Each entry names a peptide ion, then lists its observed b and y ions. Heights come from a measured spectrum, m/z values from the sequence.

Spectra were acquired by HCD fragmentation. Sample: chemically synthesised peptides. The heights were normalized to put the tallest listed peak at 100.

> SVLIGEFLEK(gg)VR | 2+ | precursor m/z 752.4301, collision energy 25
175.119 / 11 y1
187.108 / 14 b2
274.187 / 5 y2
300.192 / 57 b3
413.276 / 15 b4
516.325 / 8 y3
546.296 / 5 y8(2+)
599.340 / 6 b6
602.838 / 26 y9(2+)
645.368 / 20 y4
659.380 / 48 y10(2+)
746.408 / 6 b7
758.452 / 18 y5
859.492 / 4 b8
905.520 / 24 y6
988.535 / 4 b9
1034.563 / 14 y7
1091.584 / 100 y8
1204.668 / 23 y9
1317.753 / 7 y10
1329.741 / 6 b11

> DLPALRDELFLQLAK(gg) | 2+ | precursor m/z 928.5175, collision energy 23
229.118 / 3 b2
261.156 / 100 y1
332.193 / 90 y2
445.277 / 58 y3
510.292 / 4 b5
573.336 / 51 y4
642.353 / 7 b11(2+)
666.393 / 4 b6
686.420 / 38 y5
706.383 / 28 b12(2+)
762.925 / 30 b13(2+)
781.420 / 5 b7
798.443 / 21 b14(2+)
814.462 / 78 y13(2+)
833.488 / 29 y6
871.004 / 44 y14(2+)
910.463 / 16 b8
946.572 / 8 y7
1023.547 / 37 b9
1170.615 / 44 b10
1190.642 / 3 y9
1283.699 / 63 b11
1411.758 / 54 b12
1524.842 / 56 b13
1595.879 / 64 b14

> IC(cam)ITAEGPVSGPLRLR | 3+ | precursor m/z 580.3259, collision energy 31
175.119 / 3 y1
274.122 / 31 b2
387.206 / 2 b3
497.811 / 4 y9(2+)
526.322 / 27 y10(2+)
590.844 / 15 y11(2+)
626.362 / 24 y12(2+)
676.886 / 89 y13(2+)
733.428 / 100 y14(2+)
813.443 / 35 y15(2+)